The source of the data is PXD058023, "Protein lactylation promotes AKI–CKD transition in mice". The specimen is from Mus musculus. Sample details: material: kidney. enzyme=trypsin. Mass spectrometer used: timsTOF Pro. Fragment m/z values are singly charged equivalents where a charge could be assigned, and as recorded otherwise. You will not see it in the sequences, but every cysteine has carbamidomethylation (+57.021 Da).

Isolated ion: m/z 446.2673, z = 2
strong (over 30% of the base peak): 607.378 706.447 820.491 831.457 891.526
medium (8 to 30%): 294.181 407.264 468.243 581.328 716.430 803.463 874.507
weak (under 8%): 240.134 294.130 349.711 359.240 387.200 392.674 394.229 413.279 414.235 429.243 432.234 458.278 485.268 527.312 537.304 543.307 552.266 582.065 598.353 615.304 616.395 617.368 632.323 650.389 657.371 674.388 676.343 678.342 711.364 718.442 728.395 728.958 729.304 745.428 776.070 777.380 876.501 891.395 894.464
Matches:
#1 ANVK(+72.02)IFK 75%
Labelled peaks: 294.181 = y2, 407.264 = y3, 607.378 = y4, 706.447 = y5, 820.491 = y6, 485.268 = b4, 598.353 = b5, 745.428 = b6, 803.463 = y6-NH3, 468.243 = b4-NH3, 581.328 = b5-NH3, 728.395 = b6-NH3, 891.526 = parent, 414.235 = int NVK(+72.02)